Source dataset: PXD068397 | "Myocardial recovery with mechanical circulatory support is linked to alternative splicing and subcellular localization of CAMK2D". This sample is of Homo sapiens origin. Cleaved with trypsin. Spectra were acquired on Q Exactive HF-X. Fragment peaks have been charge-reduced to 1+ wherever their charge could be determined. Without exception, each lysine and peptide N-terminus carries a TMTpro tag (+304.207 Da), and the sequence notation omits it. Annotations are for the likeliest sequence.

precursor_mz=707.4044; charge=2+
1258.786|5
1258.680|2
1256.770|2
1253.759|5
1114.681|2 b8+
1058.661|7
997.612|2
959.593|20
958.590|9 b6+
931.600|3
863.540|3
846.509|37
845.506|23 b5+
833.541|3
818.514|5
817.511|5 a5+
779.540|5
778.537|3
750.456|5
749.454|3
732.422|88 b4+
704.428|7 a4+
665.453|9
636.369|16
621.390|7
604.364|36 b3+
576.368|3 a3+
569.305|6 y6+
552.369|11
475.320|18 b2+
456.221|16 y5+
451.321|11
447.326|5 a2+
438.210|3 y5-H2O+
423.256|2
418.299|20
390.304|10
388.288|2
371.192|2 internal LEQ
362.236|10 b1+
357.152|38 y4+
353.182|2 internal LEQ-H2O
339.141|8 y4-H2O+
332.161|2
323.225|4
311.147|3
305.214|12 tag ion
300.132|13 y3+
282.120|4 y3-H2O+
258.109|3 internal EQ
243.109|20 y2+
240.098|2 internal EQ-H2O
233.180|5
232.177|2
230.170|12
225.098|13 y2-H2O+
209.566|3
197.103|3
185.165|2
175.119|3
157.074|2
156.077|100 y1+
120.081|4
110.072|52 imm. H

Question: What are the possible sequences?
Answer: GLEQLLVGGSH
Confidence in the match: very high, 99%